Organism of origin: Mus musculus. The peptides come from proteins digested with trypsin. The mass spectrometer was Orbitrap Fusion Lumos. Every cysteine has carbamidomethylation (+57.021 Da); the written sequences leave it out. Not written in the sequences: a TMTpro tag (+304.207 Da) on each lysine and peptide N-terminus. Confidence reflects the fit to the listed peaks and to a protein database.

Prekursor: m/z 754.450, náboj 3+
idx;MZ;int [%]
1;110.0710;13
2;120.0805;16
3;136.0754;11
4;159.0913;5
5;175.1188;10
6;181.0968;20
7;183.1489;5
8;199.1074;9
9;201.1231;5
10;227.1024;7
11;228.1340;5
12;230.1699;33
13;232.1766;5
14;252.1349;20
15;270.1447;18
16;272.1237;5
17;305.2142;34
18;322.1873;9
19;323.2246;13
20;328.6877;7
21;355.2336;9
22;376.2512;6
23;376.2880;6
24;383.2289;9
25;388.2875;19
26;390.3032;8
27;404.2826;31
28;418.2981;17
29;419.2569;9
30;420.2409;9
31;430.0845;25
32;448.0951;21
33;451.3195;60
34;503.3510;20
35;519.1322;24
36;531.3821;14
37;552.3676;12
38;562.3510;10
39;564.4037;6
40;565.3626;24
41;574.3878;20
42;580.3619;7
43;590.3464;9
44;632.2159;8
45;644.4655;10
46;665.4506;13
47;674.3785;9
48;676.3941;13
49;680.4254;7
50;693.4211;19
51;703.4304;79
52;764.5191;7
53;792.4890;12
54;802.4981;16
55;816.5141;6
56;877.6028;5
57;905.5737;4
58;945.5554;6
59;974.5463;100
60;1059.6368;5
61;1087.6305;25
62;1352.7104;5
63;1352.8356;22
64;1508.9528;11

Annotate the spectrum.
y1+ 451.3195, y2+ 565.3626, y3+ 693.4211, y4+ 792.4890, y5+ 905.5737, b1+ 404.2826, b2+ 503.3510, b3+ 574.3878, b4+ 703.4304, b5+ 802.4981, b7+ 974.5463, b8+ 1087.6305, y3-NH3+ 676.3941, a1+ 376.2880, a8+ 1059.6368, internal-PT-H2O 181.0968, internal-PT 199.1074, internal-VQ 228.1340, internal-PTA-H2O 252.1349, internal-PTA 270.1447, internal-VGD 272.1237, internal-IPTA 383.2289, tag ion 305.2142

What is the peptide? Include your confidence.
VVAEVGDIPTALVQNK, confident, 99%